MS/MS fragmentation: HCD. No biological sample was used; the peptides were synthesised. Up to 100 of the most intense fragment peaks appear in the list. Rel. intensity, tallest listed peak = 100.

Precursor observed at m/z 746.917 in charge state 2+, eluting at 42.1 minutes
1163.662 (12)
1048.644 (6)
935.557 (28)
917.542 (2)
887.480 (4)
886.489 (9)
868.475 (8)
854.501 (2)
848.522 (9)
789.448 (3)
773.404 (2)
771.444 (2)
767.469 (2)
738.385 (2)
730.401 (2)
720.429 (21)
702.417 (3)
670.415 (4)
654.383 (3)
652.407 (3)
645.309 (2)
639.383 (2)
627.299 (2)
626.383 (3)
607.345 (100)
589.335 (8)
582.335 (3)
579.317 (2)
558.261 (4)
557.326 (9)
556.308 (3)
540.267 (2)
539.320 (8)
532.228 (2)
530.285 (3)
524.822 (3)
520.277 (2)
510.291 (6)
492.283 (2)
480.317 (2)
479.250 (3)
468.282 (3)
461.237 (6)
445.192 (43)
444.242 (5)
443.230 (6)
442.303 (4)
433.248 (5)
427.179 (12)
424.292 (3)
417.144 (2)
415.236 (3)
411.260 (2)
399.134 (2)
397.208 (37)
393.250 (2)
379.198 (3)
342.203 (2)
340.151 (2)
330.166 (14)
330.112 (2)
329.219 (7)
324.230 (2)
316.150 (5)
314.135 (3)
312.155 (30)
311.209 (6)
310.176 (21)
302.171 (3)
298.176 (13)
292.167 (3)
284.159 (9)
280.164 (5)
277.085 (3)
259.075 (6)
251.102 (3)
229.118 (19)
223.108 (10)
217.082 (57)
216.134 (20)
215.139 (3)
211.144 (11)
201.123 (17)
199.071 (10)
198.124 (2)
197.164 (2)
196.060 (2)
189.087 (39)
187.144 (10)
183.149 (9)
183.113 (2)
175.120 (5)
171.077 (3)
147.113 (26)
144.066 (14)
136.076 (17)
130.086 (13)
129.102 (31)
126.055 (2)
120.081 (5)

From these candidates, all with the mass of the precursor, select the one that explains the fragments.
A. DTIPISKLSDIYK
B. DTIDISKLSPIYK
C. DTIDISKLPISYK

Choose C, DTIDISKLPISYK. Matches among the b and y ions: 6 for A, 17 for B and 19 for C.

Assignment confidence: confident
What each peak is:
147.113	y(1)+
310.176	y(2)+
397.208	y(3)+
510.291	y(4)+
607.345	y(5)+
720.429	y(6)+
848.522	y(7)+
935.557	y(8)+
468.282	y(8)++
1048.644	y(9)+
524.822	y(9)++
1163.662	y(10)+
582.335	y(10)++
217.082	b(2)+
330.166	b(3)+
445.192	b(4)+
645.309	b(6)+
773.404	b(7)+
886.489	b(8)+
129.102	y(1)-H2O+
130.086	y(1)-NH3+
292.167	y(2)-H2O+
379.198	y(3)-H2O+
492.283	y(4)-H2O+
589.335	y(5)-H2O+
702.417	y(6)-H2O+
917.542	y(8)-H2O+
199.071	b(2)-H2O+
312.155	b(3)-H2O+
427.179	b(4)-H2O+
540.267	b(5)-H2O+
627.299	b(6)-H2O+
868.475	b(8)-H2O+
189.087	a(2)+
302.171	a(3)+
183.113	int. IS-H2O
183.149	int. LP-CO
187.144	int. TI-CO
198.124	int. SK-H2O
201.123	int. IS
211.144	int. LP
215.139	int. TI
216.134	int. SK
223.108	int. SY-CO
229.118	int. ID
251.102	int. SY
280.164	int. PIS-H2O
298.176	int. PIS
311.209	int. ISK-H2O
316.150	int. DIS
324.230	int. LPI
329.219	int. ISK
342.203	int. IDI
411.260	int. LPIS
442.303	int. ISKL
444.242	int. DISK
461.237	int. PISY
136.076	immonium Y